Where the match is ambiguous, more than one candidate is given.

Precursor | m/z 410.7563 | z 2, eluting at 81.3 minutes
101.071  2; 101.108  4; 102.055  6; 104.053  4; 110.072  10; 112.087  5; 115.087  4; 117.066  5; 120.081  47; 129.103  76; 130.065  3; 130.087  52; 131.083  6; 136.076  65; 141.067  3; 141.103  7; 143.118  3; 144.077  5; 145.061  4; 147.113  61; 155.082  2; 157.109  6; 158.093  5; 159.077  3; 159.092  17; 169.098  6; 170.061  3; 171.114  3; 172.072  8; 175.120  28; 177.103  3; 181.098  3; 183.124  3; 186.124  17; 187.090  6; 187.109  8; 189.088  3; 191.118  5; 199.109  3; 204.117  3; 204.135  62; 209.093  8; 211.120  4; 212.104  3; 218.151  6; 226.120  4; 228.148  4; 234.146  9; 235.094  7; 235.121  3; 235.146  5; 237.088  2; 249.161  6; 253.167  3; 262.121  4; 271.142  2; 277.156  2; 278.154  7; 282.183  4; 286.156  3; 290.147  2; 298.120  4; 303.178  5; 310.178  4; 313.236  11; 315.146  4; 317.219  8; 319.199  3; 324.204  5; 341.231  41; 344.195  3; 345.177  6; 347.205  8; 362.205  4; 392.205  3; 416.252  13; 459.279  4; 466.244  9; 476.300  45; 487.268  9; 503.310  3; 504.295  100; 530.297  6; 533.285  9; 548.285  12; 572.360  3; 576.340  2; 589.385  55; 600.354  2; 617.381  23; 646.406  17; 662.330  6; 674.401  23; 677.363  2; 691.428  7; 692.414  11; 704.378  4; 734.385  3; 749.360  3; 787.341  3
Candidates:
  RALYLGK (confident, 98%)
Calculated mass: 819.4967 Da
Precursor mass error: +1.7 ppm
Bonds covered: 5 of 6
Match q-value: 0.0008
Precursor neutral mass: 819.498 Da
Fragment assignments:
* 101.108 = imm. K
* 112.087 = imm. R-NH3
* 129.103 = y1-H2O
* 130.087 = y1-NH3
* 136.076 = imm. Y
* 143.118 = internal LG-CO
* 147.113 = y1
* 171.114 = internal LG
* 186.124 = y2-H2O
* 187.109 = y2-NH3
* 204.135 = y2
* 211.120 = b2-NH3
* 228.148 = b2
* 249.161 = internal LY-CO
* 277.156 = internal LY
* 313.236 = a3
* 317.219 = y3
* 324.204 = b3-NH3
* 341.231 = b3
* 476.300 = a4
* 487.268 = b4-NH3
* 504.295 = b4
* 576.340 = y5-NH3
* 589.385 = a5
* 600.354 = b5-NH3
* 617.381 = b5
* 646.406 = a6
* 674.401 = b6

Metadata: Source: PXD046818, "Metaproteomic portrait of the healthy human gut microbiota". Recorded for this sample: organism: human gut metagenome; material: feces; clinical group: healthy. Digestion of the proteins employed trypsin. The peptide ions were fragmented by HCD; the mass spectrometer was orbitrap.